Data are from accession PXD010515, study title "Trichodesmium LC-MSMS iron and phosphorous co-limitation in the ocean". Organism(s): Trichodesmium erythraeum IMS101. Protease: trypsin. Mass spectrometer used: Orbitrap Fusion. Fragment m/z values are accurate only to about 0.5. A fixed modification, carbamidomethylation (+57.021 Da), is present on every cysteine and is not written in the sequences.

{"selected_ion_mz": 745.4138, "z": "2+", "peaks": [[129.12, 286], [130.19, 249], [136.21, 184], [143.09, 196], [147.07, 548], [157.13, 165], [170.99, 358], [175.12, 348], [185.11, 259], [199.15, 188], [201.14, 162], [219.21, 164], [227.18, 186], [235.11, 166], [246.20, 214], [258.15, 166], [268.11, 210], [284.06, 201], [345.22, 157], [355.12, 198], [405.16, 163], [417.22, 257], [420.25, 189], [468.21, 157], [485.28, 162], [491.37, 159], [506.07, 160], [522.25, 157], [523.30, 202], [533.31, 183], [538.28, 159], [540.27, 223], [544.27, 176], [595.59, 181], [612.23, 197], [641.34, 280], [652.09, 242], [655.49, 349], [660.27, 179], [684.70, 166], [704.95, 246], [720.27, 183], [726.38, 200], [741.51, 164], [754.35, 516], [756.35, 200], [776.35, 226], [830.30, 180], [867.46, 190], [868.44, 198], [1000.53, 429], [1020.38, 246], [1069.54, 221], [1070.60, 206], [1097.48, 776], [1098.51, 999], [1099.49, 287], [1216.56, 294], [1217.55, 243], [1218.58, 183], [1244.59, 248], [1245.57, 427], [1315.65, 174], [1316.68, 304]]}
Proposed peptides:
  LCNRPLLTEFVK (high)
Modifications: only the fixed ones; Theoretical neutral mass: 1488.8123 Da; Mass error: +0.5 ppm; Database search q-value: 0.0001; Protein match: 5'-nucleotidase (Tery_1774, Q114P0); Residues: 183-194; Protein's organism: Trichodesmium erythraeum
Annotation: 129.12 is y1-H2O | 147.07 is y1 | 246.20 is y2 | 522.25 is y4 | 544.27 is b4 | 641.34 is b5 | 726.38 is a6 | 754.35 is b6 | 867.46 is b7 | 1069.54 is a9 | 1097.48 is b9 | 1216.56 is y10 or a10 | 1244.59 is b10 | 1315.65 is a11